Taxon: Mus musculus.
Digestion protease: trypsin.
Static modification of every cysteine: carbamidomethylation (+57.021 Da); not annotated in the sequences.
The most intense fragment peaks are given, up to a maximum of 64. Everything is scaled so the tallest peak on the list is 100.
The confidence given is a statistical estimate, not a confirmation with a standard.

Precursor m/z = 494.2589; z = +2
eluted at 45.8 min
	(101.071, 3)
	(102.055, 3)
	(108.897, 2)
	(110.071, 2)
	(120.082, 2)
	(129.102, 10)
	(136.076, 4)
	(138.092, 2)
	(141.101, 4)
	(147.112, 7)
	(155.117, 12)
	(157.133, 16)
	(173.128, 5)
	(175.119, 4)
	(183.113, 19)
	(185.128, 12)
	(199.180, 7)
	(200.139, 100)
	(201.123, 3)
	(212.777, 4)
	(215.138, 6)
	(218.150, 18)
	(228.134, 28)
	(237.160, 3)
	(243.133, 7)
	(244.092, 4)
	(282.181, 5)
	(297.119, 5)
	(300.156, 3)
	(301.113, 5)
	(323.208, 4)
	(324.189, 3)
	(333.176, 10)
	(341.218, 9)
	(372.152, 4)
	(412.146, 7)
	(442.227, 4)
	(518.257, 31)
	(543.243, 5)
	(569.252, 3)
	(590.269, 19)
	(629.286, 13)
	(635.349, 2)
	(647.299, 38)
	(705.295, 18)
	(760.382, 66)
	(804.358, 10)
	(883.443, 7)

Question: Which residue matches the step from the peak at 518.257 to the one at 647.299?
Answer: Gap: 129.042 | Match: glutamate (E) | Residue mass: 129.043

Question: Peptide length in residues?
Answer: Residues: 9.

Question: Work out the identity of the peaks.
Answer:
147.11 y1
218.15 y2
333.18 y3
518.26 y5
647.30 y6
760.38 y7
228.13 b2
341.22 b3
129.10 y1-H2O
201.12 y2-NH3
629.29 y6-H2O
323.21 b3-H2O
324.19 b3-NH3
200.14 a2
215.14 int(LE-CO)
243.13 int(LE)
244.09 int(QD)
300.16 int(LEG)
301.11 int(GQD)
372.15 int(GQDA)
101.07 Q immonium
102.06 E immonium

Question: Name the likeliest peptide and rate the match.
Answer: NLLEGQDAK
Chance of being right: 99%

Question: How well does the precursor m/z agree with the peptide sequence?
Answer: Against the calculated m/z of 494.2589, the error is 0.0 ppm.

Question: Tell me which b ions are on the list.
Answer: b2 and b3.

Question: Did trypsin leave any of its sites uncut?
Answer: No missed sites.